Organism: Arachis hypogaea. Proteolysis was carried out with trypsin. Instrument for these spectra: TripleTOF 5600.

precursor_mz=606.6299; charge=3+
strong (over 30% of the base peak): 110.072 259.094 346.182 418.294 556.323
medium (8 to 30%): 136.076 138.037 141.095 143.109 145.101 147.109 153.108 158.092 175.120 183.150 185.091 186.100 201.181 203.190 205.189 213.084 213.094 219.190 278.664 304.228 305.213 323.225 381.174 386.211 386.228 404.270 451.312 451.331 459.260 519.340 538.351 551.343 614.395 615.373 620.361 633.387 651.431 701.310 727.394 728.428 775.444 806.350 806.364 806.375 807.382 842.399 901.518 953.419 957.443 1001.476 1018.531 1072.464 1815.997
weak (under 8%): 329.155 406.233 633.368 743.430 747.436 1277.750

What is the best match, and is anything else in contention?
- (itraq8)-LTNLDDDGNPLGNR (firm, 99%)

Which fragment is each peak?
158.092: y1-NH3 | 175.120: y1 | 278.664: y5++ | 305.213: intact tag | 329.155: y3-NH3 | 346.182: y3 | 418.294: b1 | 459.260: y4 | 519.340: b2 | 556.323: y5 | 615.373: b3-H2O | 633.387: b3 | 727.394: y7 | 842.399: y8 | 957.443: y9 | 1072.464: y10

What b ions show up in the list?
b1, b2 and b3.